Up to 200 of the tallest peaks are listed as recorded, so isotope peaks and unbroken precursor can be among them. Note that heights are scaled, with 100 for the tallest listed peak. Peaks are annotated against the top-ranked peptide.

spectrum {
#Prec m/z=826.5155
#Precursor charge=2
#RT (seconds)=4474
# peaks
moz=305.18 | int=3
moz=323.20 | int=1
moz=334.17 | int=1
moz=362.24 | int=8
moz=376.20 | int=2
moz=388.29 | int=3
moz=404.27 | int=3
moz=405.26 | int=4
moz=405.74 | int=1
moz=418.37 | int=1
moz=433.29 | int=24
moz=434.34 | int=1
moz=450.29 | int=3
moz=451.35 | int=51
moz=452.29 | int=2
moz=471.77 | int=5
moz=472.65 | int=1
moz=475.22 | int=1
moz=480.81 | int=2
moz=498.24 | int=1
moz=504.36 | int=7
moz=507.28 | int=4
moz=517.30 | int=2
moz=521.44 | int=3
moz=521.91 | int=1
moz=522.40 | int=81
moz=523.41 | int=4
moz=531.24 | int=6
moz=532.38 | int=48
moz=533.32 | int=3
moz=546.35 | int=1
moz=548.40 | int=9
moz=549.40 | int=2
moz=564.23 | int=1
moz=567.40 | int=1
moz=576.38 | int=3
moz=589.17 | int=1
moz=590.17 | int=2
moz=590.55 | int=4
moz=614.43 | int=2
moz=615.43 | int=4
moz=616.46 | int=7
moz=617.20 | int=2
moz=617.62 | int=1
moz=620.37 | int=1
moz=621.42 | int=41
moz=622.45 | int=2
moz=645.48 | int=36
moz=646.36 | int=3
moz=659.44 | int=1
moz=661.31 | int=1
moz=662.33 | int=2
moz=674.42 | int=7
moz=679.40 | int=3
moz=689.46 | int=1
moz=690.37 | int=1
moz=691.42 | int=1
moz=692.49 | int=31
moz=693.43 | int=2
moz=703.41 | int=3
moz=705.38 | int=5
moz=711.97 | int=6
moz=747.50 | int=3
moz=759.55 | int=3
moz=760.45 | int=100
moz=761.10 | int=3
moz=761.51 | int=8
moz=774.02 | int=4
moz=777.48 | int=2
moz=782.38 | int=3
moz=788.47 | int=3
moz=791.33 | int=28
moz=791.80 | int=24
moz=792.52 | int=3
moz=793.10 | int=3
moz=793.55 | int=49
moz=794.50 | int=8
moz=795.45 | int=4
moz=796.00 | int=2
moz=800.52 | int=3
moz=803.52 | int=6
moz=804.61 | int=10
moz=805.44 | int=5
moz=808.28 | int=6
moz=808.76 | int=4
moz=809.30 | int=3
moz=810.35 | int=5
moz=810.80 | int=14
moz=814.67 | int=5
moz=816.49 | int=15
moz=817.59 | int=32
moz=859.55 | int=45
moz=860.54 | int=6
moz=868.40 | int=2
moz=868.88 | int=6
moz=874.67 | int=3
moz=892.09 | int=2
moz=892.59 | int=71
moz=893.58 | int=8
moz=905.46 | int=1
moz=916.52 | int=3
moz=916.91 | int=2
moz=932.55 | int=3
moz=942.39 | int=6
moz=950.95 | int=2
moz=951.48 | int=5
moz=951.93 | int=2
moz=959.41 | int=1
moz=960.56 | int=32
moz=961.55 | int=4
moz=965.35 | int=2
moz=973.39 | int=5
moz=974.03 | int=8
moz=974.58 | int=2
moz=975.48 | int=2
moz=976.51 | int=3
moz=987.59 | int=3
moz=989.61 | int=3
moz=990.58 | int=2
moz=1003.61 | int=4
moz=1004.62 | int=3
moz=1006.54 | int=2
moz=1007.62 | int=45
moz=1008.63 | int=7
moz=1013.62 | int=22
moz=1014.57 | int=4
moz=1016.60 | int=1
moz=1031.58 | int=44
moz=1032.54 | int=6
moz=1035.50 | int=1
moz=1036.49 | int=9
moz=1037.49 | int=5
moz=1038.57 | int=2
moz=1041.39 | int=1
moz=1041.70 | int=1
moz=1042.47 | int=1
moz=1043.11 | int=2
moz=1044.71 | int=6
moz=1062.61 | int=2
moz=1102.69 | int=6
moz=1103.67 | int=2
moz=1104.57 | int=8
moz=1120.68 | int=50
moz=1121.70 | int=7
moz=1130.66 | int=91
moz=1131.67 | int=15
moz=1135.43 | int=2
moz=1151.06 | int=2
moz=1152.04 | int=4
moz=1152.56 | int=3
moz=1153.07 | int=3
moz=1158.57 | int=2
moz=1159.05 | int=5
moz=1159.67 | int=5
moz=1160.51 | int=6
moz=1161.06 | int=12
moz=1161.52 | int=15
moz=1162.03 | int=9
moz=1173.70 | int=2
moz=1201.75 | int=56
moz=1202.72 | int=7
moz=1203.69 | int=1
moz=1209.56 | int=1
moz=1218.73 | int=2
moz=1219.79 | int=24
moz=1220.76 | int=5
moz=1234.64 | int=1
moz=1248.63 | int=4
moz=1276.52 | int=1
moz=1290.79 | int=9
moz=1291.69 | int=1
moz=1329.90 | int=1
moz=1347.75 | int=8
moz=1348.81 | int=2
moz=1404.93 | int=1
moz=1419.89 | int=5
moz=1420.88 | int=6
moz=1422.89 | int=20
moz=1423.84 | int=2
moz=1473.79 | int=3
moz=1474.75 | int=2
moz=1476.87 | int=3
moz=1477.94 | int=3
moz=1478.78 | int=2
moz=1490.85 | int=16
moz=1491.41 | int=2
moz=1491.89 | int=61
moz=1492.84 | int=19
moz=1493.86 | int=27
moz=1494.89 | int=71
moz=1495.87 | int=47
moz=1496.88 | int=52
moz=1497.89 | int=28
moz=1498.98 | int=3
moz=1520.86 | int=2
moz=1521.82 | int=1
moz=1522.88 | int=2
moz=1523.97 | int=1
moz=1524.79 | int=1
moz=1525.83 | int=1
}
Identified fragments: b1+ (362.24), a2+ (405.26), b2+ (433.29), y1+ (451.35), y1+ iso1 (452.29), y2+ (522.40), y2+ iso1 (523.41), b3+ (532.38), b3+ iso1 (533.32), y3+ (621.42), y3+ iso1 (622.45), b4+ (645.48), b4+ iso1 (646.36), y4+ (692.49), y4+ iso1 (693.43), b5+ (760.45), y5+ (793.55), y5+ iso1 (794.50), parent-H2O++ (817.59), b6+ (859.55), b6+ iso1 (860.54), y6-H2O+ (874.67), y6+ (892.59), y6+ iso1 (893.58), b7+ (960.56), b7+ iso1 (961.55), y7-H2O+ (989.61), y7+ (1007.62), y7+ iso1 (1008.63), b8-H2O+ (1013.62), b8-H2O+ iso1 (1014.57), b8+ (1031.58), b8+ iso1 (1032.54), y8+ (1120.68), y8+ iso1 (1121.70), b9+ (1130.66), b9+ iso1 (1131.67), b10+ (1201.75), y9+ (1219.79), y9+ iso1 (1220.76), y10+ (1290.79), y10+ iso1 (1291.69)
Putative peptide: [+304.2071]-GAVLDVTAVAK[+304.2071]
Confidence in the match: high, 99%
Other candidates: -
PTMs: a TMTpro tag on the N-terminus and a TMTpro tag on K11
Bond coverage: 10 of 10
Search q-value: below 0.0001
Protein: Alanine racemase N-terminal domain-containing protein (KY5_4040, A0A291QBW1)
Species: Streptomyces formicae
Observed mass: 1651.016 Da
Stretches of unproven order: none

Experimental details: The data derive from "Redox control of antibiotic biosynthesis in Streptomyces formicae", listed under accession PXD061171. Organism: Streptomyces formicae. Experimental condition: material: whole-cell biomass; medium: SFM agar; time: 5 days growth. Protease: trypsin. Run on Orbitrap Eclipse, fragmented with CID. Low-resolution MS/MS; allow 0.5 m/z on fragment masses.